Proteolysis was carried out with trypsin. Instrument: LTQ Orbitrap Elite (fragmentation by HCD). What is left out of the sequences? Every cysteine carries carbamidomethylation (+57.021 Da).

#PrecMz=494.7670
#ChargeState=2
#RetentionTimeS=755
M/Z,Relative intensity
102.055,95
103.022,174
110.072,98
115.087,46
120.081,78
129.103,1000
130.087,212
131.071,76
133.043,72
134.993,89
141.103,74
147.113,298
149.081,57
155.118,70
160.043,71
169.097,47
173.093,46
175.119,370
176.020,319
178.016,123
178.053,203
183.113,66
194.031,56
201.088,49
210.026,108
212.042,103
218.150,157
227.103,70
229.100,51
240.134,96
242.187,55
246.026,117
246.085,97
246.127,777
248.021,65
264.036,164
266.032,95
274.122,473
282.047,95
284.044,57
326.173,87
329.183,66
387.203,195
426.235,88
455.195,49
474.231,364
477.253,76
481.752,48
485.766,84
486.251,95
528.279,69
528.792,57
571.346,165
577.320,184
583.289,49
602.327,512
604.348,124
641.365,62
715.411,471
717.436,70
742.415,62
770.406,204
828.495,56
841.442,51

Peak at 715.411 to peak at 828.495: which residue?
Gap: 113.084 | Match: leucine or isoleucine (L/I) | Residue mass: 113.084

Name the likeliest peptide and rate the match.
CLIKSPDR
Chance of being right: 0.99

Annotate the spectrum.
175.119 = y1, 474.231 = y4, 715.411 = y6, 828.495 = y7, 274.122 = b2, 387.203 = b3, 133.043 = a1, 246.127 = a2, 485.766 = prec-H2O++, 486.251 = prec-NH3++

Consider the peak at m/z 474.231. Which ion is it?
The signal at m/z 474.231 is annotated y4: the last 4 residues (SPDR), charge 1+.

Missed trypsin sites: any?
The missed-cleavage count is 1, with no cut after K4.

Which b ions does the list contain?
b2 and b3.